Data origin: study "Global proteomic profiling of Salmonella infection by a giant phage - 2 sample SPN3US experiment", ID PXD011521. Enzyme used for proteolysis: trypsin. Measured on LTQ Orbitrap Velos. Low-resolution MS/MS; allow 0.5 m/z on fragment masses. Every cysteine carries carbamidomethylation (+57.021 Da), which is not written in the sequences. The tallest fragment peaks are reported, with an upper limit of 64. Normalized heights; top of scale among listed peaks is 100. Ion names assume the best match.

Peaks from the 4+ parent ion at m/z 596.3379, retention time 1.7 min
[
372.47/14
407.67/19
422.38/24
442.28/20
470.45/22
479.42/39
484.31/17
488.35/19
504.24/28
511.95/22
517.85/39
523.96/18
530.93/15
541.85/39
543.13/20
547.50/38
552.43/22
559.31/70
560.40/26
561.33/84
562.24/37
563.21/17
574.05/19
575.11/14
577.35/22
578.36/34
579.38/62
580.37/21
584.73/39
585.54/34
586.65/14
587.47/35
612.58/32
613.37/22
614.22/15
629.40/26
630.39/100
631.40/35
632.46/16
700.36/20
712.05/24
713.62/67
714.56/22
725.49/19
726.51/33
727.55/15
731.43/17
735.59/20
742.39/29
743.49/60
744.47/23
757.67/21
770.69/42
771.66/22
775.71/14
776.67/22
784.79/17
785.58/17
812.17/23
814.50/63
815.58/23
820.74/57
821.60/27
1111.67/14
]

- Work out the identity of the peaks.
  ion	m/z
y4	488.35
y5	559.31
y6	630.39
y7	743.49
y8	814.50
y14++	713.62
y15++	770.69
b6	629.40
b7	742.39
b8++	422.38
b9++	479.42
b11++	577.35
b14++	735.59
y7-H2O or b7-NH3	725.49
b16++ or y16++	820.74
y5 isotope	560.40
y6 isotope	631.40
y7 isotope	744.47
y8 isotope	815.58

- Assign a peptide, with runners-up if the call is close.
  #1 KACVGIITNPVNTTVAIAAEVLK: 99%